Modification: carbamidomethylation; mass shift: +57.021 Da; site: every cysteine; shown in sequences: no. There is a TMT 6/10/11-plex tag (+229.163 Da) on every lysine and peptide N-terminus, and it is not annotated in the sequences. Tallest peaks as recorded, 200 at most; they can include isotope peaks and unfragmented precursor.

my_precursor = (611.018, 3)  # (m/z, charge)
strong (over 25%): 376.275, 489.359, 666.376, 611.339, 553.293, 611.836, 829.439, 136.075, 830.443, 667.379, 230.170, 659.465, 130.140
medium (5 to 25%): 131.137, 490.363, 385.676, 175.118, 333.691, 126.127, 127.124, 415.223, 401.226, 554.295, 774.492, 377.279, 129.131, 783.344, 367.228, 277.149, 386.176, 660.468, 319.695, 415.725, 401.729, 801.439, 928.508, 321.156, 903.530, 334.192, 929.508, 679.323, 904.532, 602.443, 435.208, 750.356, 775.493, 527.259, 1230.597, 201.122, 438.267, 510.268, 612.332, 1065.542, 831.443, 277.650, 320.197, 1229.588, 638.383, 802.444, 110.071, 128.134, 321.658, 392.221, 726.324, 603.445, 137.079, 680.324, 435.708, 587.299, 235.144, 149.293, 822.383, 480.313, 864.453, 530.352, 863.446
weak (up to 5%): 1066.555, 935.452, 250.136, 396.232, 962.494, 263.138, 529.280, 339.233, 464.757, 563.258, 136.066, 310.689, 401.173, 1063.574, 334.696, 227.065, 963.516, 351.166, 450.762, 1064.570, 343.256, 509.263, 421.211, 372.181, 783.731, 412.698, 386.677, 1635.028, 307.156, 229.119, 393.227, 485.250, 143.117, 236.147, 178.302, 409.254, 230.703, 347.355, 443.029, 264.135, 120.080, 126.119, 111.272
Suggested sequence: HADLYVEDGLIK (confidence 99%)
Modified residues: only the fixed ones; Formula: C78[13C]8H137N17[15N]2O24; Calculated mass: 1830.0293 Da; Intensity explained: 66%; Cleavages seen: 11 of 11; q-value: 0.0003; From protein: Dihydropyrimidinase-related protein 4 (Dpysl4, O35098); Location: 32-43; Species: Mus musculus; Cleavage: one end was not made by the enzyme
Ion assignments:
| m/z | ion |
|---|---|
| 376.28 | y(1) |
| 489.36 | y(2) |
| 602.44 | y(3) |
| 659.47 | y(4) |
| 774.49 | y(5) |
| 903.53 | y(6) |
| 367.23 | b(1) |
| 438.27 | b(2) |
| 553.29 | b(3) |
| 277.15 | b(3)^2 |
| 666.38 | b(4) |
| 333.69 | b(4)^2 |
| 829.44 | b(5) |
| 415.22 | b(5)^2 |
| 928.51 | b(6) |
| 464.76 | b(6)^2 |
| 529.28 | b(7)^2 |
| 1229.59 | b(9) |
| 339.23 | a(1) |
| 638.38 | a(4) |
| 801.44 | a(5) |
| 201.12 | internal-DL-CO |
| 229.12 | internal-DL |
| 235.14 | internal-YV-CO |
| 263.14 | internal-YV |
| 110.07 | imm. H |
| 136.08 | imm. Y |
| 230.17 | cleaved tag |
| 126.12 | reporter |
| 126.13 | reporter |
| 127.12 | reporter |
| 128.13 | reporter |
| 129.13 | reporter |
| 130.14 | reporter |
| 131.14 | reporter |
| 137.08 | imm. Y M+1 |
| 277.65 | b(3)^2 M+1 |
| 334.19 | b(4)^2 M+1 |
| 334.70 | b(4)^2 M+2 |
| 377.28 | y(1) M+1 |
| 415.73 | b(5)^2 M+1 |
| 490.36 | y(2) M+1 |
| 554.30 | b(3) M+1 |
| 603.45 | y(3) M+1 |
| 660.47 | y(4) M+1 |
| 667.38 | b(4) M+1 |
| 775.49 | y(5) M+1 |
| 802.44 | a(5) M+1 |
| 830.44 | b(5) M+1 |
| 831.44 | b(5) M+2 |
| 904.53 | y(6) M+1 |
| 929.51 | b(6) M+1 |
| 1230.60 | b(9) M+1 |

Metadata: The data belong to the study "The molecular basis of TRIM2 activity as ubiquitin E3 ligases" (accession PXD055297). The study's record names Homo sapiens and Mus musculus. Conditions of this sample: method: TMT isobaric labelling, high pH reversed-phase fractionation, nanoLC-MS/MS DDA; fraction: fraction 10. Protease for the digest: trypsin. Fragmentation | HCD.